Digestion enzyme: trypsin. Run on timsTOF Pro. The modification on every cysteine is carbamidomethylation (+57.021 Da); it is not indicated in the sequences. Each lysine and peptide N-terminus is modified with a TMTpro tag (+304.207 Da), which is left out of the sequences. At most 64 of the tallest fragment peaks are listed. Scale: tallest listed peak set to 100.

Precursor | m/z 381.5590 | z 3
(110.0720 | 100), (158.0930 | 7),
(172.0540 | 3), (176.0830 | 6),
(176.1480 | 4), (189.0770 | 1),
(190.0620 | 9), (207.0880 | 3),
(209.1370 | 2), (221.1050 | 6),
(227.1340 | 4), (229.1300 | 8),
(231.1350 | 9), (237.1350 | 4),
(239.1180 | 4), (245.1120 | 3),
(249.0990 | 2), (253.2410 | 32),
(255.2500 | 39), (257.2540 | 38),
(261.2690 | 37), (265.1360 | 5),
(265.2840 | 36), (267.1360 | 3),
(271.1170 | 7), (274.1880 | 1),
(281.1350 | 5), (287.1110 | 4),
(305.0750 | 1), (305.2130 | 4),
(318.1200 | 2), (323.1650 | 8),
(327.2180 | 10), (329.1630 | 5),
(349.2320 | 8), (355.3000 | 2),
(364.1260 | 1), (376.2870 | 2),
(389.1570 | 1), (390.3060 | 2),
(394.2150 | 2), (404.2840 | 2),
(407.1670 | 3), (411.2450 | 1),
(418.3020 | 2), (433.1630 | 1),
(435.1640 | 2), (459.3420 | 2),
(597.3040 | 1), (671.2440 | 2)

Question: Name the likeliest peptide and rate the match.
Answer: LQGEHVR - good

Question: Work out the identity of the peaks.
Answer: 110.07 imm. H, 158.09 y1-NH3, 274.19 y2, 305.21 intact tag, 390.31 a1, 394.22 y3-NH3, 411.25 y3, 418.30 b1, 597.30 y5

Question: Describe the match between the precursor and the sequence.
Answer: Compared with the calculated m/z (381.5582), the error amounts to +2.0 ppm.

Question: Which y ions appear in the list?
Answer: y2, y3 and y5.